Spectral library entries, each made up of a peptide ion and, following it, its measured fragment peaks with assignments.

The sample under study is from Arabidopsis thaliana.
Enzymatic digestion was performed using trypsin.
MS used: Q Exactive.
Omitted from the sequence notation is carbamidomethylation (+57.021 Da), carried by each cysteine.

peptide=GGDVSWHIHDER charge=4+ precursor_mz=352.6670
120.082:0.019
127.051:0.307
127.088:0.111
129.103:0.115
130.066:0.035
132.081:0.082
136.076:0.112
141.103:0.027
142.087:0.111
144.082:0.114
145.062:0.073 "internal GD-CO"
147.114:0.031
152.072:0.021
157.135:0.076
158.093:0.025 "y1-NH3"
159.093:0.206 "W immonium"
159.114:0.042 "internal VS-CO"
166.061:0.033
169.098:0.038 "internal VS-H2O"
170.082:0.020
173.056:0.090 "internal GD"
173.130:0.137
175.120:0.260 "y1"
182.061:0.020
187.089:0.069
187.108:0.855 "internal VS"
189.336:0.021
195.089:0.021
202.816:0.020
215.104:0.027 "internal DV"
223.156:0.231 "internal HI-CO"
226.120:0.032
230.079:0.021 "b3"
246.125:0.175 "internal SW-CO"
251.151:0.217 "internal HI"
253.094:0.034 "internal HD"
264.111:0.153
274.119:0.030 "internal SW"
278.628:0.094 "y4^2"
286.152:0.028 "y2-H2O"
304.163:1.000 "y2"
324.146:0.129 "internal WH"
325.820:0.023
335.170:0.038 "y5^2"
360.508:0.093 "y8^3"
393.169:0.094 "internal SWH-H2O"
403.700:0.502 "y6^2"
411.179:0.364 "internal SWH"
419.190:0.153 "y3"
484.322:0.033
488.226:0.030 "y7-NH3^2"
496.741:0.074 "y7^2"
503.238:0.131 "internal HIHD"
524.268:0.033
540.255:0.270 "y8^2"
556.250:0.654 "y4"
669.334:0.517 "y5"
706.353:0.030
776.350:0.106
806.393:0.304 "y6"
Conf.: confident

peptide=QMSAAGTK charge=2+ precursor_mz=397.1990
126.056:0.152
129.103:0.522 "y1-H2O"
130.087:0.333 "y1-NH3"
131.083:0.128
136.077:0.039
143.119:0.141
147.114:0.541 "y1"
154.050:0.201
159.078:0.113
166.098:0.049
167.083:0.861
171.078:0.150
171.114:0.094
184.109:0.178
187.145:1.000
189.088:0.446
195.079:0.096
202.084:0.092
213.124:0.039
214.102:0.271
215.085:0.096
215.141:0.053
217.083:0.267
230.116:0.034 "internal SAA"
230.152:0.096 "y2-H2O"
232.114:0.049 "a2"
242.097:0.121 "b2-H2O"
243.080:0.047 "b2-NH3"
248.162:0.368 "y2"
258.146:0.165
276.155:0.186
287.173:0.049 "y3-H2O"
288.121:0.097
300.158:0.049
305.184:0.323 "y3"
312.104:0.043
329.132:0.043 "b3-H2O"
330.114:0.100 "b3-NH3"
331.125:0.056
355.146:0.056
358.213:0.098 "y4-H2O"
359.194:0.052 "y4-NH3"
370.178:0.038
376.220:0.462 "y4"
377.228:0.089
379.188:0.048
383.144:0.051
387.192:0.191
388.194:0.455 "precursor-H2O^2"
400.166:0.053 "b4-H2O"
405.199:0.056
447.258:0.220 "y5"
471.205:0.122 "b5-H2O"
504.270:0.055
516.277:0.099 "y6-H2O"
528.230:0.129 "b6-H2O"
533.294:0.044
534.292:0.827 "y6"
560.269:0.032
575.306:0.337
578.282:0.552
611.269:0.033
665.334:0.053 "y7"
691.365:0.038
Conf.: confident

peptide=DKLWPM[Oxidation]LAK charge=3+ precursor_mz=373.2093
120.082:0.090
128.070:0.062
128.339:0.138
129.103:0.781 "y1-H2O"
129.874:0.101
129.884:0.052
130.066:0.196
130.087:0.374 "y1-NH3"
130.657:0.053
130.867:0.055
141.103:0.092
145.258:0.089
145.857:0.058
146.173:0.055
146.185:0.176
146.789:0.060
147.113:1.000 "y1"
147.125:0.062
148.051:0.129
148.063:0.057
149.005:0.059
159.093:0.326 "W immonium"
170.061:0.073
175.120:0.065
181.098:0.272
187.087:0.076
192.127:0.064
199.181:0.332
209.093:0.066
218.151:0.264 "y2"
226.120:0.179 "b2-H2O"
227.177:0.056
244.132:0.081 "b2"
245.097:0.206
255.995:0.059
256.168:0.063 "y5-CH4SO^2"
258.154:0.315
260.199:0.266
272.177:0.097
285.011:0.082
286.011:0.264
287.009:0.196
288.167:0.193 "y5^2"
288.558:0.059
300.172:0.073
306.680:0.059
322.193:0.188
331.236:0.207 "y3"
339.205:0.173 "b3-H2O"
356.074:0.293
357.069:0.238
357.217:0.161 "b3"
358.179:0.072 "internal PM[Oxidation]L"
365.825:0.070
368.223:0.054
369.534:0.086
377.086:0.058
385.187:0.060 "b6-H2O^2"
414.275:0.100 "y4-CH4SO"
478.272:0.092 "y4"
511.328:0.252 "y5-CH4SO"
543.293:0.208 "b4"
546.328:0.169
575.325:0.216 "y5"
Conf.: confident

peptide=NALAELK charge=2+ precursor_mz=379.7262
120.082:0.214
129.103:0.704 "y1-H2O"
130.088:0.340 "y1-NH3"
141.067:0.398
143.119:0.996
147.114:0.830 "y1"
157.134:0.170 "internal AL-CO"
158.093:0.775 "a2"
161.093:0.050
165.104:0.048
169.062:0.080 "b2-NH3"
169.134:0.052
171.113:0.239
185.130:0.272 "internal AL"
186.088:0.229 "b2"
195.114:0.189
197.130:0.061
201.088:0.196 "internal AE"
201.124:0.082
215.140:0.058 "internal EL-CO"
218.151:0.067
237.124:0.261
240.136:0.053
242.187:0.064 "y2-H2O"
243.136:0.068 "internal EL"
246.182:0.194
254.152:0.091
260.198:0.859 "y2"
265.119:0.183
266.152:0.094
282.145:0.052 "b3-NH3"
299.173:0.070 "b3"
308.164:0.064
314.172:0.395 "internal LAE"
326.172:0.192
344.183:0.161
347.231:0.082
362.699:0.239
371.230:0.219 "y3-H2O"
389.240:0.072 "y3"
395.194:0.065
460.276:1.000 "y4"
465.202:0.221
533.297:0.057
571.347:0.190
573.362:0.543 "y5"
589.359:0.642
644.402:0.287 "y6"
645.395:0.069
646.385:0.048
654.383:0.152
688.414:0.066
Conf.: confident